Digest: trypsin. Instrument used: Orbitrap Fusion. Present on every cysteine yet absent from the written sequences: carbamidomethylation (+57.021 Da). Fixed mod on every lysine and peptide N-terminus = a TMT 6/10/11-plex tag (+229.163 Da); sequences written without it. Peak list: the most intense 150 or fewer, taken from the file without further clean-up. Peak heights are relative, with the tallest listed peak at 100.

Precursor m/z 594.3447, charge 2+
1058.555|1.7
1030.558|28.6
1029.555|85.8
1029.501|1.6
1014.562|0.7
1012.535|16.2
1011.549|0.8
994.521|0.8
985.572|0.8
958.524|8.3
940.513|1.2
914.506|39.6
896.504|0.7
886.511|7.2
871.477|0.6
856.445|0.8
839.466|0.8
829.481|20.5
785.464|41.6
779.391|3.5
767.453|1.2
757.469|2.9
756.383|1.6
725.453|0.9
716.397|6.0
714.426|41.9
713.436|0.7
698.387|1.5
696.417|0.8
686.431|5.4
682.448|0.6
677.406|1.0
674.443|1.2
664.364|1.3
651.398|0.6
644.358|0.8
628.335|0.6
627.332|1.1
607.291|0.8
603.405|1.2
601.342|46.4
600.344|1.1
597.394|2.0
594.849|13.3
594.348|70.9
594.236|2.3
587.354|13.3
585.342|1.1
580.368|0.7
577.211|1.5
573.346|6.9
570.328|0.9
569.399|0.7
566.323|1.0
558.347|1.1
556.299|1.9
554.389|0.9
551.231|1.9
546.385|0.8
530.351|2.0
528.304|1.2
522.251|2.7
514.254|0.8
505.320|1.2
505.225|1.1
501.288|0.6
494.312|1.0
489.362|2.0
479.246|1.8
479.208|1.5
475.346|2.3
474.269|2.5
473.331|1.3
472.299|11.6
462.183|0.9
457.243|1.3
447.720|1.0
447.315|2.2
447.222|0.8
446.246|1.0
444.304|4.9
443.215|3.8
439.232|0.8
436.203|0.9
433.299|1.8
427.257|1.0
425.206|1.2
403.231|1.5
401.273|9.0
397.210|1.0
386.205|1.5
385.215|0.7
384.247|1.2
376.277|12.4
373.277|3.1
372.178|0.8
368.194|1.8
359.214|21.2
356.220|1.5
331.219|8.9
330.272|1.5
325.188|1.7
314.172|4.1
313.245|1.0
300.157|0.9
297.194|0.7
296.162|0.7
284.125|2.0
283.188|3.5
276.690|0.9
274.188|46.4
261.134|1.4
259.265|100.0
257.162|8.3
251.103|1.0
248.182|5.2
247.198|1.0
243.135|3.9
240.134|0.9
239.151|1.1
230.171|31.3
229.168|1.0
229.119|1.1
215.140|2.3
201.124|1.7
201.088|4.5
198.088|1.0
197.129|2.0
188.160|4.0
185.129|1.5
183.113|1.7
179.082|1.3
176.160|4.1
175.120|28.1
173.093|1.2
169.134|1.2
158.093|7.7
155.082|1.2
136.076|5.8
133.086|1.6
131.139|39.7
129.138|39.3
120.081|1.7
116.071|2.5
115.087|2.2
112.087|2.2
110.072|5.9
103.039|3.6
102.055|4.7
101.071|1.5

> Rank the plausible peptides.
EIELAEVR
ID confidence: 99%

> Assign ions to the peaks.
102.055 is Imm-E, 112.087 is Imm-R-NH3, 129.138 is reporter, 131.139 is reporter, 158.093 is y1-NH3, 173.093 is internal-AE-CO, 175.120 is y1, 185.129 is internal-LA, 201.088 is internal-AE, 201.124 is internal-EV-CO, 215.140 is internal-IE-CO, 229.119 is internal-EV, 230.171 is tag ion, 243.135 is internal-IE, 257.162 is y2-NH3, 274.188 is y2, 296.162 is internal-ELA-H2O, 300.157 is internal-AEV, 314.172 is internal-ELA, 331.219 is a1, 356.220 is internal-IEL, 359.214 is b1, 386.205 is y3-NH3, 403.231 is y3, 427.257 is internal-IELA, 443.215 is internal-ELAE, 444.304 is a2, 457.243 is y4-NH3, 472.299 is b2, 474.269 is y4, 570.328 is y5-NH3, 573.346 is a3, 585.342 is parent-H2O^2, 587.354 is y5, 594.348 is parent^2, 594.849 is parent^2 M+1, 601.342 is b3, 686.431 is a4, 696.417 is b4-H2O, 698.387 is y6-H2O, 714.426 is b4, 716.397 is y6, 757.469 is a5, 767.453 is b5-H2O, 785.464 is b5, 829.481 is y7, 886.511 is a6, 896.504 is b6-H2O, 914.506 is b6

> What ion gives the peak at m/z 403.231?
m/z 403.231 corresponds to y3, i.e. the last 3 residues (EVR), charge 1+.

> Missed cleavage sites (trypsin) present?
No.

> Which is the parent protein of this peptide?
Uncharacterized protein YydD (yydD, Q45598), residues 383 to 390.